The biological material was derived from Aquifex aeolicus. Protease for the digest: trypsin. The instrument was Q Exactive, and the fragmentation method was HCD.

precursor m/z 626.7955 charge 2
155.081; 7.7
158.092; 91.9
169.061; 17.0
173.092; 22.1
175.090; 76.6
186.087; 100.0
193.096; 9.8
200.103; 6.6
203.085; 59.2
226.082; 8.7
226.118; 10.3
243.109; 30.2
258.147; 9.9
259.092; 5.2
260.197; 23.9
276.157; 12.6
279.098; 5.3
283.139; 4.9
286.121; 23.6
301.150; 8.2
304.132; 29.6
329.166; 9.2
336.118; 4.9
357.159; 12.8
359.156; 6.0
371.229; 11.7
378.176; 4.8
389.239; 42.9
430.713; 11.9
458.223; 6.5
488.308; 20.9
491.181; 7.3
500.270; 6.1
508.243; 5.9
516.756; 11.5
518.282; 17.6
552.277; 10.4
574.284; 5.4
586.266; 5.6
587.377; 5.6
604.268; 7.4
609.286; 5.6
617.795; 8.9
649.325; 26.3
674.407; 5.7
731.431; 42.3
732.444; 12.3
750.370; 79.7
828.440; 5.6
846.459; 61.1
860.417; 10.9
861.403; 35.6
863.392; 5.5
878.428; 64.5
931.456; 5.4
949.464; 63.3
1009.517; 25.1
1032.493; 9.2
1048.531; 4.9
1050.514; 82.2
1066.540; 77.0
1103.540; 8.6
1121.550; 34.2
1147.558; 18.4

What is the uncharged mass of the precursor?
It is 1251.576 Da, since (m/z − 1.00728) × 2 gives that value.

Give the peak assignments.
155.081 (internal-AT-18), 173.092 (internal-AT), 175.090 (a2), 200.103 (internal-AQ), 203.085 (b2), 259.092 (internal-EE), 260.197 (y2), 283.139 (internal-TAQ-18), 286.121 (b3-18), 301.150 (internal-TAQ), 304.132 (b3), 357.159 (b4-18), 371.229 (y3-18), 389.239 (y3), 430.713 (y7-18^2), 491.181 (internal-TMEE), 500.270 (y4-18), 516.756 (y9-18^2), 518.282 (y4), 552.277 (y10-18^2), 586.266 (b6-18), 617.795 (prec-18^2), 649.325 (y5), 750.370 (y6), 860.417 (y7-18), 861.403 (y7-17), 878.428 (y7), 931.456 (y8-18), 949.464 (y8), 1032.493 (y9-18), 1050.514 (y9), 1103.540 (y10-18), 1121.550 (y10)

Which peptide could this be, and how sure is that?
{"MATAQTMEELK": "90%"}

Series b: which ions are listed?
b2 and b3.